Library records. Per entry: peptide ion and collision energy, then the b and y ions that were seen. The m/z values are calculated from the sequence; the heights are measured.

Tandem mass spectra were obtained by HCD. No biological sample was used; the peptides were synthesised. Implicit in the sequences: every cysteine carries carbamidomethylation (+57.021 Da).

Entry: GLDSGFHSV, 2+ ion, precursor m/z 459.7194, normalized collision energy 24
118.09 0.01 <y_1>
171.11 0.34 <b_2>
205.12 0.01 <y_2>
286.14 0.13 <b_3>
317.15 0.01 <y_6^2+>
342.18 0.07 <y_3>
373.17 0.04 <b_4>
374.67 0.03 <y_7^2+>
401.18 0.01 <b_8^2+>
430.19 0.01 <b_5>
431.21 0.02 <y_8^2+>
489.25 0.03 <y_4>
546.27 0.14 <y_5>
633.30 0.30 <y_6>
714.32 0.01 <b_7>
748.33 1.00 <y_7>
801.35 0.01 <b_8>

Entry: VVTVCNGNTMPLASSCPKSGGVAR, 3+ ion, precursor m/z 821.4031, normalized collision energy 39
173.12 0.02 <y_3^2+>
175.12 0.22 <y_1>
199.14 0.40 <b_2>
246.16 0.03 <y_2>
300.19 0.26 <b_3>
402.25 0.05 <y_4>
459.27 0.11 <y_5>
509.76 0.04 <y_10^2+>
546.30 0.17 <y_6>
553.27 0.07 <y_11^2+>
588.79 0.13 <y_12^2+>
645.34 0.07 <y_13^2+>
693.86 0.34 <y_14^2+>
759.38 0.05 <y_15^2+>
771.45 0.51 <y_8>
931.48 0.18 <y_9>
1018.51 0.22 <y_10>
1105.54 0.37 <y_11>
1176.58 0.30 <y_12>
1289.66 0.14 <y_13>
1386.72 1.00 <y_14>
1517.76 0.09 <y_15>

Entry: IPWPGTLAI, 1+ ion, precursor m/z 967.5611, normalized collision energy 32
211.14 0.12 <b_2>
397.22 0.07 <b_3>
494.28 0.07 <b_4>
571.34 1.00 <y_6>
652.35 0.08 <b_6>
757.42 0.14 <y_7>
765.43 0.08 <b_7>
836.47 0.08 <b_8>
854.48 0.10 <y_8>

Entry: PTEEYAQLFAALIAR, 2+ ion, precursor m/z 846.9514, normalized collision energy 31
175.12 0.33 <y_1>
199.11 0.43 <b_2>
246.16 0.23 <y_2>
359.24 0.16 <y_3>
457.19 0.83 <b_4>
472.32 0.15 <y_4>
543.36 0.17 <y_5>
614.40 0.46 <y_6>
620.26 0.38 <b_5>
761.47 0.92 <y_7>
819.35 0.19 <b_7>
874.55 0.65 <y_8>
932.44 0.20 <b_8>
1002.61 0.90 <y_9>
1073.65 1.00 <y_10>
1236.71 0.52 <y_11>
1494.80 0.31 <y_13>

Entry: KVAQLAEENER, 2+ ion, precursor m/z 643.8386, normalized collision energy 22
175.12 0.18 <y_1>
228.17 0.30 <b_2>
299.21 0.15 <b_3>
418.20 0.16 <y_3>
427.27 0.16 <b_4>
540.35 0.28 <b_5>
547.25 0.18 <y_4>
579.79 0.14 <y_10^2+>
611.39 0.12 <b_6>
676.29 0.16 <y_5>
740.43 0.13 <b_7>
747.33 0.72 <y_6>
860.41 0.38 <y_7>
869.47 0.14 <b_8>
988.47 0.23 <y_8>
1059.51 1.00 <y_9>
1112.56 0.07 <b_10>
1158.57 0.51 <y_10>

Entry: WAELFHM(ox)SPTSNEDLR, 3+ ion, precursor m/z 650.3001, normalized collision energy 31
175.12 0.21 <y_1>
258.12 0.34 <b_2>
288.20 1.00 <y_2>
387.17 0.05 <b_3>
403.23 0.10 <y_3>
466.23 0.11 <y_8^2+>
500.25 0.03 <b_4>
532.27 0.09 <y_4>
646.32 0.19 <y_5>
647.32 0.03 <b_5>
651.79 0.38 <y_11^2+>
652.29 0.20 <b_11^2+>
725.33 0.20 <y_12^2+>
733.35 0.37 <y_6>
781.87 0.15 <y_13^2+>
834.40 0.21 <y_7>
846.39 0.51 <y_14^2+>
881.91 0.65 <y_15^2+>
931.45 0.57 <y_8>
1018.48 0.42 <y_9>
1165.52 0.19 <y_10>

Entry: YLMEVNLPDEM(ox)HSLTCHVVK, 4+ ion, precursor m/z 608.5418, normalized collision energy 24
147.11 0.03 <y_1>
173.13 0.01 <y_3^2+>
246.18 0.02 <y_2>
277.15 0.12 <b_2>
408.20 0.02 <b_3>
482.31 0.01 <y_4>
523.58 0.32 <y_13^3+>
537.24 0.06 <b_4>
561.27 0.05 <y_14^3+>
614.30 0.01 <y_10^2+>
632.31 0.02 <y_16^3+>
636.31 0.06 <b_5>
719.00 0.05 <y_18^3+>
736.34 0.07 <y_12^2+>
743.39 0.02 <y_6>
750.35 0.19 <b_6>
784.86 1.00 <y_13^2+>
841.41 0.05 <y_14^2+>
863.43 0.03 <b_7>
898.43 0.07 <y_15^2+>
943.50 0.01 <y_8>
947.96 0.04 <y_16^2+>
1012.48 0.01 <y_17^2+>

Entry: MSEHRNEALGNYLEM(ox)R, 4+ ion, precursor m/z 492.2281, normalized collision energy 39
175.12 0.52 <y_1>
219.08 0.06 <b_2>
322.15 0.24 <y_2>
378.17 0.06 <b_6^2+>
442.69 0.47 <b_7^2+>
451.20 0.72 <y_3>
468.21 0.04 <b_12^3+>
478.21 1.00 <b_8^2+>
534.75 0.18 <b_9^2+>
563.26 0.29 <b_10^2+>
564.28 0.32 <y_4>
606.29 0.10 <y_10^2+>
620.28 0.33 <b_11^2+>
727.34 0.73 <y_5>
884.37 0.10 <b_7>
955.41 0.20 <b_8>
1068.49 0.04 <b_9>
1125.51 0.12 <b_10>
1211.57 0.04 <y_10>
1239.55 0.12 <b_11>

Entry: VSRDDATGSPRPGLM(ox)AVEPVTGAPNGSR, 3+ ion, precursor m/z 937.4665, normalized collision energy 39
175.12 0.46 <y_1>
187.11 0.08 <b_2>
319.17 0.11 <y_3>
343.21 0.15 <b_3>
458.24 0.23 <b_4>
530.27 0.26 <y_5>
571.78 0.22 <b_11^2+>
573.26 0.68 <b_5>
601.31 0.08 <y_6>
658.33 0.23 <y_7>
759.37 0.37 <y_8>
802.37 0.09 <b_8>
858.44 0.12 <y_9>
889.40 0.23 <b_9>
955.50 1.00 <y_10>
1084.54 0.28 <y_11>
1183.61 0.15 <y_12>
1254.64 0.21 <y_13>

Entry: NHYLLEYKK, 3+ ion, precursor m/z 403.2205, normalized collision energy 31
147.11 0.13 <y_1>
219.64 0.11 <y_3^2+>
252.11 0.60 <b_2>
275.21 0.22 <y_2>
284.16 0.01 <y_4^2+>
340.70 0.03 <y_5^2+>
415.17 1.00 <b_3>
438.27 0.27 <y_3>
478.78 0.01 <y_7^2+>
528.26 0.46 <b_4>
547.31 0.01 <y_8^2+>
567.31 0.28 <y_4>
641.34 0.06 <b_5>
680.40 0.12 <y_5>
770.38 0.01 <b_6>
793.48 0.03 <y_6>
956.55 0.01 <y_7>

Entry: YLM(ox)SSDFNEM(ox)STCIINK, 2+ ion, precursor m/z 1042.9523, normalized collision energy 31
147.11 0.17 <y_1>
261.16 1.00 <y_2>
277.15 0.41 <b_2>
374.24 0.68 <y_3>
424.19 0.60 <b_3>
487.32 0.24 <y_4>
511.22 0.10 <b_4>
598.25 0.04 <b_5>
647.35 0.36 <y_5>
713.28 0.13 <b_6>
748.40 0.17 <y_6>
835.43 0.43 <y_7>
860.35 0.03 <b_7>
904.88 0.03 <y_15^2+>
974.39 0.03 <b_8>
982.47 0.27 <y_8>
1103.44 0.08 <b_9>
1111.51 0.18 <y_9>
1225.56 0.33 <y_10>
1372.62 0.17 <y_11>
1487.65 0.15 <y_12>
1574.68 0.04 <y_13>
1661.71 0.09 <y_14>

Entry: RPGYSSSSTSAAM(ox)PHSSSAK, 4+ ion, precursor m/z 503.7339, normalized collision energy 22
147.11 0.01 <y_1>
324.66 0.07 <b_6^2+>
357.18 0.03 <y_7^2+>
363.84 0.06 <y_11^3+>
368.17 0.14 <b_7^2+>
397.52 0.16 <y_12^3+>
411.69 0.12 <b_8^2+>
426.53 0.08 <y_13^3+>
430.70 0.05 <y_8^2+>
455.54 0.03 <y_14^3+>
462.21 0.11 <b_9^2+>
466.22 0.18 <y_9^2+>
501.74 0.45 <y_10^2+>
505.73 0.05 <b_10^2+>
541.25 0.02 <b_11^2+>
545.25 1.00 <y_11^2+>
561.28 0.07 <b_5>
595.78 0.47 <y_12^2+>
616.30 0.02 <y_6>
639.29 0.36 <y_13^2+>
648.31 0.15 <b_6>
682.81 0.06 <y_14^2+>
713.36 0.09 <y_7>
735.34 0.17 <b_7>
822.37 0.08 <b_8>
923.42 0.03 <b_9>
931.43 0.01 <y_9>

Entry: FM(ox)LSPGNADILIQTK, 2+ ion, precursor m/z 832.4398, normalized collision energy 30
147.11 0.02 <y_1>
248.16 0.06 <y_2>
295.11 0.67 <b_2>
376.22 0.10 <y_3>
408.20 0.20 <b_3>
489.30 0.09 <y_4>
495.23 0.19 <b_4>
585.33 0.16 <y_11^2+>
602.39 0.12 <y_5>
628.85 0.06 <y_12^2+>
715.47 0.07 <y_6>
830.50 0.06 <y_7>
901.54 0.05 <y_8>
1015.58 0.04 <y_9>
1062.49 0.01 <b_10>
1072.60 0.09 <y_10>
1169.65 1.00 <y_11>
1256.68 0.26 <y_12>
1369.77 0.23 <y_13>

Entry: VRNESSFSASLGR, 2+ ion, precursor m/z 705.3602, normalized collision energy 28
175.12 0.57 <y_1>
256.18 0.47 <b_2>
432.26 0.11 <y_4>
499.26 0.75 <b_4>
503.29 0.12 <y_5>
590.33 0.31 <y_6>
737.39 0.14 <y_7>
820.39 0.14 <b_7>
824.43 0.36 <y_8>
907.43 0.10 <b_8>
911.46 0.97 <y_9>
978.46 0.38 <b_9>
1040.50 0.31 <y_10>
1065.50 0.46 <b_10>
1154.54 1.00 <y_11>
1178.58 0.11 <b_11>
1235.60 0.45 <b_12>